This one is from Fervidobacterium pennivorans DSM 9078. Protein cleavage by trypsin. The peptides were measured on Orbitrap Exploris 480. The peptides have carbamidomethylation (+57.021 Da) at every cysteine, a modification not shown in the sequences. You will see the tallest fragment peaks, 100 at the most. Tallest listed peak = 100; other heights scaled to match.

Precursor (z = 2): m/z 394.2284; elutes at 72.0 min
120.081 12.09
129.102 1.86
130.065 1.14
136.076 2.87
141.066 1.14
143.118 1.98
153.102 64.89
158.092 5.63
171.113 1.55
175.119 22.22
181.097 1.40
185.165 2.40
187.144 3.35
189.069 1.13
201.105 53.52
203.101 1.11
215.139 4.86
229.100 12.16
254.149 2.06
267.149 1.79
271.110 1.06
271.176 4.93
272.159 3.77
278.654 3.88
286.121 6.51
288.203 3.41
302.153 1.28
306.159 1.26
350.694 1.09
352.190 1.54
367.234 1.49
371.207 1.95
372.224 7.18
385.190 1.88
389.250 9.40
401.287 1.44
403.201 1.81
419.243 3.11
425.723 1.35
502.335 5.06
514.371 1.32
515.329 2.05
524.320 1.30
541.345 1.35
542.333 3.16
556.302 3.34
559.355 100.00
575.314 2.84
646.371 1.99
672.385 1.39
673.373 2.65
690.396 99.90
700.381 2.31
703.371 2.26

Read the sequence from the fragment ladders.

At charge 2+, a precursor m/z of 394.2284 gives a neutral mass of 786.442 Da.

y ladder as read from the C-terminus, with water plus a proton (19.018) as the base:
y1 175.119: +156.101 = R
y2 288.203: +113.084 = L/I
y3 389.250: +101.047 = T
y4 502.335: +113.085 = L/I
y5 559.355: +57.020 = G
y6 690.396: +131.041 = M
From the final y ion to the whole peptide (MH+): 97.05 = P

b ladder, read from the N-terminal end, beginning with a proton (1.007):
b2 229.100: +228.093 = a gap, perhaps D + L/I, or E + V, or M + P, or N + N
b3 286.121: +57.021 = G

Match: PMGITLR, calculated mass 786.442 Da. Telling L from I takes more than these masses.

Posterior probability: 99%
Fragment ions:
175.119,y1
288.203,y2
389.250,y3
502.335,y4
559.355,y5
690.396,y6
229.100,b2
286.121,b3
158.092,y1-NH3
271.176,y2-NH3
372.224,y3-NH3
541.345,y5-H2O
542.333,y5-NH3
672.385,y6-H2O
673.373,y6-NH3
201.105,a2
143.118,internal-GI-CO
171.113,internal-GI
187.144,internal-IT-CO
189.069,internal-MG
215.139,internal-IT
254.149,internal-GIT-H2O
272.159,internal-GIT
302.153,internal-MGI
403.201,internal-MGIT